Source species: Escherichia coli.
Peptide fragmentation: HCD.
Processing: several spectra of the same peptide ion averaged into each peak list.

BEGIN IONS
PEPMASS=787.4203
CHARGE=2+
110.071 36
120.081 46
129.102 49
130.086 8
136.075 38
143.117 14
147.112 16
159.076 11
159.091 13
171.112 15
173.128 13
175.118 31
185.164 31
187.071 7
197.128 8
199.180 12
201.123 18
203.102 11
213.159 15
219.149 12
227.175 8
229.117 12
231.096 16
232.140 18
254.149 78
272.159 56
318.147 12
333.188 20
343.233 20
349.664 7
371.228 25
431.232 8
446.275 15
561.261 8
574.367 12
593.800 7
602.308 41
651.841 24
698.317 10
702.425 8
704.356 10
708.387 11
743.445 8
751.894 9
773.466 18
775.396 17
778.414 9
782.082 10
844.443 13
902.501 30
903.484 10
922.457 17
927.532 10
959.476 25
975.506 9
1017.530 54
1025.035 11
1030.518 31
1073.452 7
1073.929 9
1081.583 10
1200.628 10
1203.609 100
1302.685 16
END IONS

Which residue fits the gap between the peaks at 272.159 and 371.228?
Measured gap 99.069 versus residue mass 99.068: a match to valine (V).

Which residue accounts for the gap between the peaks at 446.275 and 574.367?
The interval measures 128.092 and matches lysine (K), residue mass 128.095.

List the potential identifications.
ASLVWDEAQKLTGR (confident)

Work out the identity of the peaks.
mz,ion
159.076,b2
159.091,imm W
173.128,SL-28 internal
175.118,y1
185.164,LV-28 internal
201.123,SL internal
213.159,LV internal
232.140,y2
254.149,b3-18
272.159,b3
333.188,y3
343.233,a4
371.228,b4
446.275,y4
574.367,y5
593.800,y10-17^2
602.308,y10^2
651.841,y11^2
702.425,y6
708.387,y12^2
751.894,y13^2
773.466,y7
778.414,parent-18^2
902.501,y8
1017.530,y9
1203.609,y10
1302.685,y11

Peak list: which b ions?
b2, b3 and b4.

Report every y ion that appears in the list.
y1, y2, y3, y4, y5, y6, y7, y8, y9, y10, y11, y12 and y13.

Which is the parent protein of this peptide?
Catalase HPII (katE, P21179), residues 300 to 313.

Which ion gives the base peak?
The peak at m/z 1203.609 belongs to y10, i.e. the last 10 residues (WDEAQKLTGR), charge 1+.